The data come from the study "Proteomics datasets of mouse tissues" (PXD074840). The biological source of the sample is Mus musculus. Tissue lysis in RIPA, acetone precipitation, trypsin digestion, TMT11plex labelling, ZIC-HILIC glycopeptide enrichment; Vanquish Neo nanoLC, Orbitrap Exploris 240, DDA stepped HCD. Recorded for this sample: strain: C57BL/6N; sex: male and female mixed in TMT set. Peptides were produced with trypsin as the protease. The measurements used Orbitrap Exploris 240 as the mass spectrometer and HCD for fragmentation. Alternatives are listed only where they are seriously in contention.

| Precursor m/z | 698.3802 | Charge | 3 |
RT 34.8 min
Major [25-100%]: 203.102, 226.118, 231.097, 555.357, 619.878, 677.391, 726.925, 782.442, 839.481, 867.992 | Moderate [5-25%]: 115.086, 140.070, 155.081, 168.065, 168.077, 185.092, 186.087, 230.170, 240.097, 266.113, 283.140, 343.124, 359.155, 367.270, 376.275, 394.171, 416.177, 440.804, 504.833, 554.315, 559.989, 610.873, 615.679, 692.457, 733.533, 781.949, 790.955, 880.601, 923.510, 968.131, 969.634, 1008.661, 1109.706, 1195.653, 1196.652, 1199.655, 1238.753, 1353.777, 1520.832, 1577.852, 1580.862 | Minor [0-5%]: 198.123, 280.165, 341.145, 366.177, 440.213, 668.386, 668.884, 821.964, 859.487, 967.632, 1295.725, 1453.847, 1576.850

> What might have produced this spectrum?
  TEQGPQVDETQFK[TMT6plex]K[TMT6plex] [confident, 99%]

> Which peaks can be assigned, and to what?
y1 = 376.28; y2 = 733.53; y2 2+ = 367.27; y3 = 880.60; y3 2+ = 440.80; y4 = 1008.66; y4 2+ = 504.83; y5 = 1109.71; y5 2+ = 555.36; y6 = 1238.75; y6 2+ = 619.88; y7 = 1353.78; y7 2+ = 677.39; y8 2+ = 726.93; y9 2+ = 790.96; y10 2+ = 839.48; y11 2+ = 867.99; b2 = 231.10; b3 = 359.16; b4 = 416.18; y6-H2O 2+ = 610.87; y7-H2O 2+ = 668.39; y7-NH3 2+ = 668.88; y9-H2O 2+ = 781.95; y9-NH3 2+ = 782.44; y11-NH3 2+ = 859.49; y12-NH3 2+ = 923.51; b3-H2O = 341.15; a2 = 203.10; int GP = 155.08; int QG = 186.09; int PQ-CO = 198.12; int PQ = 226.12; int QGP = 283.14; int PQVD = 440.21; cleaved tag = 230.17

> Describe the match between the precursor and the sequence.
Compared with the calculated m/z (698.3808), the error amounts to -0.9 ppm.

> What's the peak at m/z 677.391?
m/z 677.391 corresponds to y7 2+, i.e. the last 7 residues (DETQFKK), charge 2+.

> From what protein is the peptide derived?
Aldehyde dehydrogenase, mitochondrial (Aldh2, P47738), residues 358 to 371.